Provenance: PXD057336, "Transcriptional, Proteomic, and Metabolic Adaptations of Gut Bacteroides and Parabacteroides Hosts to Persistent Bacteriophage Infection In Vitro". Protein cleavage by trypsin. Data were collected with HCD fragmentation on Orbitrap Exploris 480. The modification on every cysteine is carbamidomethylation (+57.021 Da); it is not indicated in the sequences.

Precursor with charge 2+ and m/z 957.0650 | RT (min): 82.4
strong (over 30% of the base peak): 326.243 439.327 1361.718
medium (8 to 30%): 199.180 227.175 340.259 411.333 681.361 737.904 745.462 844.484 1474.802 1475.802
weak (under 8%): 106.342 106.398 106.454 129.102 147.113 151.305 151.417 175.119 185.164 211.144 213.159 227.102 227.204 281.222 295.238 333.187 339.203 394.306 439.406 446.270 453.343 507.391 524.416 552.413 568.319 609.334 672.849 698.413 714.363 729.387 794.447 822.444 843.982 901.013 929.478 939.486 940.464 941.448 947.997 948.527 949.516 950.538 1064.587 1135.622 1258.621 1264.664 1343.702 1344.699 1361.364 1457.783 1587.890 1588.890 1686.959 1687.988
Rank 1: LLVILPEANKNVYLSAR
Probability: 99%
Modified residues: none
Share of listed intensity explained: 85%
Bond coverage: 13 of 16
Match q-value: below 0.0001
Order not shown by the fragments: N11-V12, S15-A16
Identified fragments:
* 175.119 = y1
* 185.164 = int. LV-CO
* 199.180 = a2
* 211.144 = int. LP
* 213.159 = int. LV
* 227.102 = int. PE
* 227.175 = b2
* 326.243 = b3
* 333.187 = y3
* 411.333 = a4
* 439.327 = b4
* 446.270 = y4
* 524.416 = a5
* 552.413 = b5
* 568.319 = y10++
* 609.334 = y5
* 672.849 = y12-NH3++
* 681.361 = y12++
* 729.387 = y13-NH3++
* 737.904 = y13++
* 794.447 = y14++
* 822.444 = y7
* 843.982 = y15++
* 844.484 = y15++ M+1
* 950.538 = y8
* 1064.587 = y9
* 1135.622 = y10
* 1264.664 = y11
* 1343.702 = y12-H2O
* 1344.699 = y12-NH3
* 1361.718 = y12
* 1457.783 = y13-NH3
* 1474.802 = y13
* 1475.802 = y13 M+1
* 1587.890 = y14
* 1588.890 = y14 M+1
* 1686.959 = y15